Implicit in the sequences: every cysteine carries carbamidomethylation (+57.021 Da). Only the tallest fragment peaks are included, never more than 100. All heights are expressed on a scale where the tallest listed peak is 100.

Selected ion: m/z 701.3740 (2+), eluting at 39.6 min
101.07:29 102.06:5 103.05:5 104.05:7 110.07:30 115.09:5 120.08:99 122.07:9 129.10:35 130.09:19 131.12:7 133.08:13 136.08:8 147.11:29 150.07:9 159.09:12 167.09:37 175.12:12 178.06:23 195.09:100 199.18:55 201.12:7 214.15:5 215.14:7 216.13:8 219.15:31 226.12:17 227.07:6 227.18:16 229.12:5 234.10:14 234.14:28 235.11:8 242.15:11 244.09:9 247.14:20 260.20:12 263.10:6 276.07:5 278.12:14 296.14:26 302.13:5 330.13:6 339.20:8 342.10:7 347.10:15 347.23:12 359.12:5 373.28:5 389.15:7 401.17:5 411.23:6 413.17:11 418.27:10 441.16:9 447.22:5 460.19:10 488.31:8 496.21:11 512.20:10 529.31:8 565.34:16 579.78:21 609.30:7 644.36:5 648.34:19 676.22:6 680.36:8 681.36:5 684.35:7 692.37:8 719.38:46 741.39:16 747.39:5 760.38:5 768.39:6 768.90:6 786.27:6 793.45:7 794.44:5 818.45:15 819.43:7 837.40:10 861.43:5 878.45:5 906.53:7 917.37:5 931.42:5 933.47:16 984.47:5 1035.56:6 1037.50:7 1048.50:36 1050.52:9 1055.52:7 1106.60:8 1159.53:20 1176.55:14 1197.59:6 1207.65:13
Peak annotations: 147.11 = y1 +K, 234.14 = y2 +S, 347.23 = y3 +L, 418.27 = y4 +A, 565.34 = y5 +F, 680.36 = y6 +D, 793.45 = y7 +L, 906.53 = y8 +I, 1035.56 = y9 +E, 1106.60 = y10 +A, 1207.65 = y11 +T, 195.09 = b2 +GH, 296.14 = b3 +T, 496.21 = b5 +AE, 609.30 = b6 +I, 837.40 = b8 +LD, 984.47 = b9 +F, 1055.52 = b10 +A, 129.10 = y1-H2O, 130.09 = y1-NH3, 216.13 = y2-H2O, 278.12 = b3-H2O, 1037.50 = b10-H2O, 167.09 = a2, 692.37 = parent-H2O^2+, 302.13 = int TAE, 447.22 = int LDFA, 102.06 = Imm-E, 110.07 = Imm-H, 120.08 = Imm-F
ID: GHTAEILDFALSK 99%
Chemical formula: C63H100N16O20; Calculated mass: 1400.7300 Da; Error: +2.5 ppm; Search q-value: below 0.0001

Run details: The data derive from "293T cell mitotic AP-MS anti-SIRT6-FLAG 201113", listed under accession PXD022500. The analysed material came from Homo sapiens. Sample details: strain: HEK293T; material: cells; treatment: paclitaxel (mitotic arrest); time: mitosis; medium: DMEM with 10% fetal bovine serum; extract: anti-FLAG immunoprecipitation, in-gel digest. Proteolytic enzyme: trypsin. Instrument and fragmentation method: Q Exactive HF, HCD.